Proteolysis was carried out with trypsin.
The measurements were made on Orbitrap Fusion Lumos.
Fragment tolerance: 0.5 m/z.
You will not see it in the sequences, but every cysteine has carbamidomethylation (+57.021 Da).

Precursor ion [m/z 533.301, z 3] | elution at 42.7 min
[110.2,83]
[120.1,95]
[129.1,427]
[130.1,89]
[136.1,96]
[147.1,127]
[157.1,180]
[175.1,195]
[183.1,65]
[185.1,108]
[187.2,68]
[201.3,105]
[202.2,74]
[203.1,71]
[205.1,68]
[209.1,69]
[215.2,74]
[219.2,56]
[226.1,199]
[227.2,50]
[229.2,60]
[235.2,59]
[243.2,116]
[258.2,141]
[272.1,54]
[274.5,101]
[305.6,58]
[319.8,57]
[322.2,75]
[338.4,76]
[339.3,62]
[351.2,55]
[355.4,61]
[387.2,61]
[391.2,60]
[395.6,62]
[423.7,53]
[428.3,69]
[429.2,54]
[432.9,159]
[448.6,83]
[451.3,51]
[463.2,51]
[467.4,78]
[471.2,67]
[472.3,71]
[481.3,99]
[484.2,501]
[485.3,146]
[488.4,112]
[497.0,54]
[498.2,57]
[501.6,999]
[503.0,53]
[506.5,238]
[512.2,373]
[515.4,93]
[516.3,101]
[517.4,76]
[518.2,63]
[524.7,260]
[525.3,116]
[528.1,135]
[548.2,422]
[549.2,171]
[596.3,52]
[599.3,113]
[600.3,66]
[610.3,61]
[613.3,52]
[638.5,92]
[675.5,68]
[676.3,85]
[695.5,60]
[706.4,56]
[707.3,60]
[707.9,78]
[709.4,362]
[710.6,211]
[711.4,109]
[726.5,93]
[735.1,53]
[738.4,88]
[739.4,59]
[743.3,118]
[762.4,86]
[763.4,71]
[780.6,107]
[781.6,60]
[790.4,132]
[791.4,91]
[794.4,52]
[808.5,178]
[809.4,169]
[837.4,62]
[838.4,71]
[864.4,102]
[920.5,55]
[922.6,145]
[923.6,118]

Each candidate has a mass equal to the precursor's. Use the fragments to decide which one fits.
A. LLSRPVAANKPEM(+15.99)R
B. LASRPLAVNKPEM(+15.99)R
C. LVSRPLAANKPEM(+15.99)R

Best fit: B
How many b and y ions does each candidate match? 18 for A, 22 for B and 15 for C.

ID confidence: 0.99
Annotated peaks: y1-H2O or a2 at 157.1, y1 at 175.1, b2 at 185.1, y3^2+ at 226.1, b3 at 272.1, y2 at 322.2, b4 at 428.3, y3 at 451.3, b5 at 525.3, y4 at 548.2, y4 13C at 549.2, b6 at 638.5, y5 at 676.3, y12^2+ at 707.3, b7 at 709.4, b7 13C at 710.6, y6 at 790.4, b8 at 808.5, b9 at 922.6